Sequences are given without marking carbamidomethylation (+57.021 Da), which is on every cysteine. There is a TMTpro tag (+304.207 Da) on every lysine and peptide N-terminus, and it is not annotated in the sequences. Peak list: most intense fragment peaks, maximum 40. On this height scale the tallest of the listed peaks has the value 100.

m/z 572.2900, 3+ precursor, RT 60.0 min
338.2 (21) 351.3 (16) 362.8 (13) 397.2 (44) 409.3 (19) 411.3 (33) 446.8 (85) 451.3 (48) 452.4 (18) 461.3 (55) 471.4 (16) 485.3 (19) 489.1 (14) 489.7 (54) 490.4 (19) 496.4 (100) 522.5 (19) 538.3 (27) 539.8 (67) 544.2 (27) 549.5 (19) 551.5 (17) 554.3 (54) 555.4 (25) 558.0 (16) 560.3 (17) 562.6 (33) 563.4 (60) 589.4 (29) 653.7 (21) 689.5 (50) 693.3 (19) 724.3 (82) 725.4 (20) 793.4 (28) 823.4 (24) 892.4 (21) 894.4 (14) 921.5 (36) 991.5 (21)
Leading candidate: VCQEAVWEAYR (confidence 90%)
Modifications: only the fixed ones
Chemical formula: C70[13C]7H116N18[15N]2O22S
Calculated monoisotopic mass: 1713.8469 Da
Mass error: +0.7 ppm
Intensity explained: 44%
Protein: Interphotoreceptor matrix proteoglycan 1 (IMPG1, Q17R60)
Organism: Homo sapiens
Precursor neutral mass: 1713.848 Da
Peak assignments: y2 338.2, y3 409.3, y4 538.3, y5 724.3, y5^2 362.8, y6 823.4, y7 894.4, b5 892.4, b5^2 446.8, b6 991.5, b6^2 496.4, b7^2 589.4, b8^2 653.7, b9^2 689.5, a4 793.4, y5 iso1 725.4

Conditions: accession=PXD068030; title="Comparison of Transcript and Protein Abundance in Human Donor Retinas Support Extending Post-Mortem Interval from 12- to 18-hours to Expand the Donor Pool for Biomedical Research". Sample species: Homo sapiens. Conditions of this sample: material: retina (macular punch inferior to fovea); mixed in multiplex: post-mortem interval 12 h and 18 h, 7 donors; fraction: high pH fraction 20% acetonitrile. The digest was prepared with trypsin. Run on Orbitrap Eclipse, fragmented with CID. Expect fragment mass errors of up to 0.5 m/z.